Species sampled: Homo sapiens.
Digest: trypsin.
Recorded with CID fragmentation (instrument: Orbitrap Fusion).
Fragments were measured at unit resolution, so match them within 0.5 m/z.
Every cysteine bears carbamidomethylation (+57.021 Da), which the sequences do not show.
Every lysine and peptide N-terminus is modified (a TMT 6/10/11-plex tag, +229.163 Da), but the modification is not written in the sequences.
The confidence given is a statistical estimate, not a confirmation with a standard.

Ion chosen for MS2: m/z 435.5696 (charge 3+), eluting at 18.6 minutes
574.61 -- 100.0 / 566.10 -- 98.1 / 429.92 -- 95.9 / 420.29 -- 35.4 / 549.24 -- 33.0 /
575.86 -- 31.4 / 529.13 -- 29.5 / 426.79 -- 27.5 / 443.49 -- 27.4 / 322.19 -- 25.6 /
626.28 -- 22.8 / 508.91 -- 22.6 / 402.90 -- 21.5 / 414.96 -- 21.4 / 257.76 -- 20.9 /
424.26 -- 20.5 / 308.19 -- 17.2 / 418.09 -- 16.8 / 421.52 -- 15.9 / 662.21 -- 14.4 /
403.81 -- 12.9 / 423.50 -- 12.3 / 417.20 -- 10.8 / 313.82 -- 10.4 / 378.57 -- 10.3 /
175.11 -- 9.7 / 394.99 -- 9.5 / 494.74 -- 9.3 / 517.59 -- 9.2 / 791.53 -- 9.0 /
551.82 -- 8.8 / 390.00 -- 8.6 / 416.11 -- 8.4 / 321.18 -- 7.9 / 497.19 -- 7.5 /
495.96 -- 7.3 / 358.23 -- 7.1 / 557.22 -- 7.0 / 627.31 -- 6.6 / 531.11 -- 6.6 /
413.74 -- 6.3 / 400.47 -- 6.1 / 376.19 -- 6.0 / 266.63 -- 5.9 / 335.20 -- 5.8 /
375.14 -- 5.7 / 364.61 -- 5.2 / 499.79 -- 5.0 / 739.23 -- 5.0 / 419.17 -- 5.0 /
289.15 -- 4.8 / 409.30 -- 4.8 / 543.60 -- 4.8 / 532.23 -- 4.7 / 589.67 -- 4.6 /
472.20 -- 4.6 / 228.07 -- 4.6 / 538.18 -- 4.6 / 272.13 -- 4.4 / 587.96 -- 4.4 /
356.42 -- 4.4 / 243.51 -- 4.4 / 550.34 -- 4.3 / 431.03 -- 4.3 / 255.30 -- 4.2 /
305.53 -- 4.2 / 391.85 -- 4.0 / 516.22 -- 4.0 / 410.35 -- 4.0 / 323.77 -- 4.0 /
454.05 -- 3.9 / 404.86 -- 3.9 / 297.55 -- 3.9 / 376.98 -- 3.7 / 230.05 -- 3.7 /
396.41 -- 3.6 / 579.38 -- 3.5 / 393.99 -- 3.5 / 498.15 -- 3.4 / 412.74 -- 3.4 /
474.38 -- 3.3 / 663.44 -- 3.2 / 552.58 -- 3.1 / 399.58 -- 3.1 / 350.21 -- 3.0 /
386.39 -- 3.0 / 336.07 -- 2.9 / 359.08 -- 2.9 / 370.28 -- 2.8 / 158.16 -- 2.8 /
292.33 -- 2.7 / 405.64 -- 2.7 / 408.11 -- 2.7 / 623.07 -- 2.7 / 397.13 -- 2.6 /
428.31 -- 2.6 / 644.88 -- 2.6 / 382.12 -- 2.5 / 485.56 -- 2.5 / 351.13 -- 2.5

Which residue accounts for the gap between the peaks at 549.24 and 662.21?
The gap comes to 112.97. The residue that fits is leucine or isoleucine (L/I), residue mass 113.08.

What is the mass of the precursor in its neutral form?
1303.687 Da, from (m/z − 1.00728) × 3.

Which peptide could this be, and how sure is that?
- QREIEMNR (confidence 99%)

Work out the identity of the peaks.
175.11: y1 | 289.15: y2 | 420.29: y3 | 549.24: y4 | 662.21: y5 | 791.53: y6 | 358.23: b1 | 257.76: b2^2+ | 322.19: b3^2+ | 443.49: b5^2+ | 508.91: b6^2+ | 566.10: b7^2+ | 626.28: b3-NH3 | 429.92: parent-H2O^3+ | 550.34: y4 isotope | 627.31: b3-NH3 isotope

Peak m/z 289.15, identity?
The signal at m/z 289.15 is annotated y2: the last 2 residues (NR), charge 1+.

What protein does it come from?
Unconventional myosin-VI (MYO6, Q9UM54), residues 1168 to 1175.

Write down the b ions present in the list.
b1, b2, b3, b5, b6 and b7.

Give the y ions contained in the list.
y1, y2, y3, y4, y5 and y6.